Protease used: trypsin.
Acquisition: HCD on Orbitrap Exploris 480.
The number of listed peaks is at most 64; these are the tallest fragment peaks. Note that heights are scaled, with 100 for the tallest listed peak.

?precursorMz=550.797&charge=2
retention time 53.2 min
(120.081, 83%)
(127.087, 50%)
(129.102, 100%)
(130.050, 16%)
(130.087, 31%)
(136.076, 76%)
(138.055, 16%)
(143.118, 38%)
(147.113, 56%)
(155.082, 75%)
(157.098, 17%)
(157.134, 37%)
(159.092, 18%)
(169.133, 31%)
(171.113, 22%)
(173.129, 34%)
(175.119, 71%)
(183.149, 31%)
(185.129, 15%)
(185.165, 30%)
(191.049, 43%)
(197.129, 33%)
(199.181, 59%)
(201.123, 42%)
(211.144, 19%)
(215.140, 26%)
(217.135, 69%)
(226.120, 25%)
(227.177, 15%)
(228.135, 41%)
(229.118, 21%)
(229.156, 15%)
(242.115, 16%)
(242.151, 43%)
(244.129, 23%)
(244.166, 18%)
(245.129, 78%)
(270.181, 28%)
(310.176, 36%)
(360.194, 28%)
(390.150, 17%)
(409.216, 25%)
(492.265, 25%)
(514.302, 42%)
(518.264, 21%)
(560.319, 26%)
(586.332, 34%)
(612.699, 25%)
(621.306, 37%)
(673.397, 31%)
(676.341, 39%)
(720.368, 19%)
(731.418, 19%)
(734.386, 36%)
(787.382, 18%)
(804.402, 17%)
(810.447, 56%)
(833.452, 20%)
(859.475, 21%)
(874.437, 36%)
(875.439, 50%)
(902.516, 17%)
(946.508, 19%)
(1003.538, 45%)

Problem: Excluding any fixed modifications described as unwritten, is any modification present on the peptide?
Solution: No, nothing to report.

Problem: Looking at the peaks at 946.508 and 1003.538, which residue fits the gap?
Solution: The gap comes to 57.030. The residue that fits is glycine (G), residue mass 57.021.

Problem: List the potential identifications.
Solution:
- PGSWLVNTAR [99%]

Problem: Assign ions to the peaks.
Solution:
ion	m/z
a2	127.087
b2	155.082
imm. W	159.092
y1	175.119
b3	242.115
y5	560.319
y6	673.397
y7	859.475
y8	946.508
y9	1003.538

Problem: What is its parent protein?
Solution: Formate dehydrogenase (FDH1_2, A0ABP0BVT4, Sporothrix eucalyptigena), residues 337 to 346 (shared; other genes: 1).

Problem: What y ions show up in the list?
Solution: y1, y5, y6, y7, y8 and y9.

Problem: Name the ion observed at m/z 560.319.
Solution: m/z 560.319 is identified as y5, representing the last 5 residues (VNTAR), charge 1+.

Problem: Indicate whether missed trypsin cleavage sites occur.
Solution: Zero missed sites.